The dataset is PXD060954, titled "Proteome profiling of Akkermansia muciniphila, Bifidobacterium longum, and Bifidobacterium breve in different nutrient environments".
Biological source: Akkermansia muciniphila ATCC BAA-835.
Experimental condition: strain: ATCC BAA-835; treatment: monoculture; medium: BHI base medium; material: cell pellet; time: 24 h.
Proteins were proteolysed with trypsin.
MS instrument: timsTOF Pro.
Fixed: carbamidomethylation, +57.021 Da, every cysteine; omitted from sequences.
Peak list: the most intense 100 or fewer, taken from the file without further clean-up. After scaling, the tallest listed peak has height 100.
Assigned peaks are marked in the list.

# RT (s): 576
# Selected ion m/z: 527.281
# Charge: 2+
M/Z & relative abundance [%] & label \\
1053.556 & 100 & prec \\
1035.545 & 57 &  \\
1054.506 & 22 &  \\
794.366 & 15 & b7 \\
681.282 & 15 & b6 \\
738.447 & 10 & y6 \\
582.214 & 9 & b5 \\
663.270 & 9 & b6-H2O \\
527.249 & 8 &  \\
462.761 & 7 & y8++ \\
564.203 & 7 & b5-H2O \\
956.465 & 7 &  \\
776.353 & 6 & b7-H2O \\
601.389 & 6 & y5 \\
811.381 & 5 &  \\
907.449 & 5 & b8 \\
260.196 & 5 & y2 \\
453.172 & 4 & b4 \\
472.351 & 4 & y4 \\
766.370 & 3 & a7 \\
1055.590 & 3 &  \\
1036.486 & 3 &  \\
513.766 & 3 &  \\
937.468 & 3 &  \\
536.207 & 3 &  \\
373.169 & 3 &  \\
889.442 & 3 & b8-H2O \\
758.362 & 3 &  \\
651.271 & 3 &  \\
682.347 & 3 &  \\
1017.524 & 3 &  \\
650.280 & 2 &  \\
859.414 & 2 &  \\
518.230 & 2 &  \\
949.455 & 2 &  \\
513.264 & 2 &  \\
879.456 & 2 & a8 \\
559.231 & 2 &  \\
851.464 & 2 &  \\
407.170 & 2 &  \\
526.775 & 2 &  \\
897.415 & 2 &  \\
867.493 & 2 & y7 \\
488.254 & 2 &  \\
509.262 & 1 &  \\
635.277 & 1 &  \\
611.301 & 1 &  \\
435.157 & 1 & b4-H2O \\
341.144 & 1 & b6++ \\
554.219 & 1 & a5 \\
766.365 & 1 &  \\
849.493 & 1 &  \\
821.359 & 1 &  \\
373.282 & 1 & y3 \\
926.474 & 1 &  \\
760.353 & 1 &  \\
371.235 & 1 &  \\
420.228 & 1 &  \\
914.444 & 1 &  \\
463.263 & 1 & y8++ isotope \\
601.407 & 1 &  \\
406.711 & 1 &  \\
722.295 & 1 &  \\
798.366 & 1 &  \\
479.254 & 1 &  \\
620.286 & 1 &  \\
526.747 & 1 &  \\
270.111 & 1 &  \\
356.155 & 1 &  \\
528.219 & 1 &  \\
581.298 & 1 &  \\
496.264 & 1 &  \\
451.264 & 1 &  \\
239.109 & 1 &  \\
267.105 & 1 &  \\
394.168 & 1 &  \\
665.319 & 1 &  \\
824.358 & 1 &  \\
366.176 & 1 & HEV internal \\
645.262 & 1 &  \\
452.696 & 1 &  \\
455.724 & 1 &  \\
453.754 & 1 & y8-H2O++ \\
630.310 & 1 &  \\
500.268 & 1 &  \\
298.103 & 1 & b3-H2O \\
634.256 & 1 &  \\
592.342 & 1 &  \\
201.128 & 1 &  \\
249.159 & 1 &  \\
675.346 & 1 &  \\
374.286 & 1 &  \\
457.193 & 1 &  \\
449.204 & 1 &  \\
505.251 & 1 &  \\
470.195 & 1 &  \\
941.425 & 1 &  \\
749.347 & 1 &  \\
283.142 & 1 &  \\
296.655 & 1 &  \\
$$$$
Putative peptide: EGEHEVIIK (99%)
Mods: none; Formula: C46H76N12O16; Calculated monoisotopic mass: 1052.5502 Da; Backbone bonds with an ion: 8 of 8; Protein match: Large ribosomal subunit protein bL9 (rplI, B2URE5); Position in protein: 126-134; Species: Akkermansia muciniphila; Termini: one end was not made by the enzyme